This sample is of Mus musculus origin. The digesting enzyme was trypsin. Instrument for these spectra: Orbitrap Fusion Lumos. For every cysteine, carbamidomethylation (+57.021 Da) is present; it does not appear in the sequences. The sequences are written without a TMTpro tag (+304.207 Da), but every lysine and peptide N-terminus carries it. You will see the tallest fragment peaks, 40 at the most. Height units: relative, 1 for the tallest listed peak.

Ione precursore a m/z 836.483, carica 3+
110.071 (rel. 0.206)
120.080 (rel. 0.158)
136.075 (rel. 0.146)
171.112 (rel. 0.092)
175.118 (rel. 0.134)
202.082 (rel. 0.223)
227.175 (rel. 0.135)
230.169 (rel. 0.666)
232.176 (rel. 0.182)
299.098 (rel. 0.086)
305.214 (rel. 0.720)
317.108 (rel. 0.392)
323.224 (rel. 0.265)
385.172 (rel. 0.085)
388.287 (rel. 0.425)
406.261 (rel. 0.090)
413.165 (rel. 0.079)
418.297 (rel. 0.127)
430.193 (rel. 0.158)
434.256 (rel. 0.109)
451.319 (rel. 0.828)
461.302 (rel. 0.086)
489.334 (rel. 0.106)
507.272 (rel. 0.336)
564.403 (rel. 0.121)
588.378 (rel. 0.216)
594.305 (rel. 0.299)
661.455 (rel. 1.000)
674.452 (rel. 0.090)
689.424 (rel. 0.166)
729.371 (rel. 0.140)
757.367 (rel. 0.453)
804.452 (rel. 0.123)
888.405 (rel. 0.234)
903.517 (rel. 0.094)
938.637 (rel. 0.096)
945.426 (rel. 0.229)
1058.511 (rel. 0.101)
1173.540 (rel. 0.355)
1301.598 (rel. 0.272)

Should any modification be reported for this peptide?
No modifications to list.

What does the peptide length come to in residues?
The peptide is 14 residues long.

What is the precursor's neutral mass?
Neutral mass = 3 × (m/z − 1.00728) = 2506.427 Da.

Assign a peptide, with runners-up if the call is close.
SDSYMGLDQIKPLK
Confidence: secure

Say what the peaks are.
136.08 (immonium Y) | 171.11 (internal GL) | 305.21 (whole tag) | 451.32 (y_1) | 507.27 (b_2) | 564.40 (y_2) | 594.31 (b_3) | 661.46 (y_3) | 674.45 (internal QIK) | 729.37 (a_4) | 757.37 (b_4) | 888.41 (b_5) | 945.43 (b_6) | 1058.51 (b_7) | 1173.54 (b_8) | 1301.60 (b_9)

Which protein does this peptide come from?
Translocation protein SEC63 homolog (Sec63, Q8VHE0), residues 700 to 713.

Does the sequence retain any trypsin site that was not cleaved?
Missed cleavages: none.

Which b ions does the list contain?
b2, b3, b4, b5, b6, b7, b8 and b9.